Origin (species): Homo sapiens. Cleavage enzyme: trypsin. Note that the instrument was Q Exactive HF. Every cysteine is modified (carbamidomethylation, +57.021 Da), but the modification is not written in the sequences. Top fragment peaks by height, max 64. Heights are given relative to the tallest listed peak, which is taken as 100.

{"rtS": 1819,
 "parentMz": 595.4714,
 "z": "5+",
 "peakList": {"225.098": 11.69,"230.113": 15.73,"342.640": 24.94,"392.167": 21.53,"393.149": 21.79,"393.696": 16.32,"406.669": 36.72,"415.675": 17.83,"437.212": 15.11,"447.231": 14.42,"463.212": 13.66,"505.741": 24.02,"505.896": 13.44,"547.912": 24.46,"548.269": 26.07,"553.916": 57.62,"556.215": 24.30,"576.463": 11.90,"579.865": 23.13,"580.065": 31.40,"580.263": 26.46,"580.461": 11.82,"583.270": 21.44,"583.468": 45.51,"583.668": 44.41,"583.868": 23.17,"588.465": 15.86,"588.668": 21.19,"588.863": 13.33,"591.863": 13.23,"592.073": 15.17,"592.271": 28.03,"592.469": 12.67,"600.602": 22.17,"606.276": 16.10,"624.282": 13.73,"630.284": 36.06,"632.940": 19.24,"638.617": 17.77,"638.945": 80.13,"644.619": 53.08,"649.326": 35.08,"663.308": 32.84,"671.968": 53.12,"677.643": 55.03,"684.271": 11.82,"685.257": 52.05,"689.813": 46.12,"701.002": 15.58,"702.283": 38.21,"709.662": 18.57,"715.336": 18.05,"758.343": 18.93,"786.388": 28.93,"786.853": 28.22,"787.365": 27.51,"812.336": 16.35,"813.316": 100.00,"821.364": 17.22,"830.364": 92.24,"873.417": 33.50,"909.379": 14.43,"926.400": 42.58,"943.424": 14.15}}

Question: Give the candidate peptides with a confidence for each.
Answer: QGSHYEQLVDR(+0.98)SGHSGSHHSHTTSQGR
Estimated confidence: 0.85

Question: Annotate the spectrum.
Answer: b7-NH3 (813.316), y16++ (830.364), y16+++ (553.916), y19+++ (677.643), y18+++ (644.619), b6-NH3 (685.257), y13++ (689.813), b8-NH3 (926.400), b6 (702.283), b7-H2O++ (406.669), y6 (649.326), y8 (873.417), y7 (786.388), y15++ (786.853), b6-H2O++ (342.640), b5-NH3 (556.215), y9++ (505.741), b4-NH3 (393.149), b4-H2O (392.167), y14++ (758.343), y20+++ (715.336), b7++ (415.675), y16-H2O++ (821.364), b7-H2O (812.336), y7++ (393.696), y17+++ (606.276), y8++ (437.212), y4 (447.231), b8 (943.424), b8-H2O++ (463.212), y14+++ (505.896), b6-H2O (684.271), int(SH) (225.098)

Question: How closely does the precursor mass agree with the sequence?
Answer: From the calculated m/z, 595.4724, an error of -1.7 ppm follows.

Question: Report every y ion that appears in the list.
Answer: y4, y6, y7, y8, y9, y13, y14, y15, y16, y17, y18, y19 and y20.

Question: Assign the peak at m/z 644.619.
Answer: The annotation at m/z 644.619 is y18+++, which stands for the last 18 residues (DRSGHSGSHHSHTTSQGR), charge 3+.

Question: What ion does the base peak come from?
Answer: m/z 813.316 is labelled b7-NH3, which refers to the first 7 residues (QGSHYEQ), charge 1+ after loss of ammonia.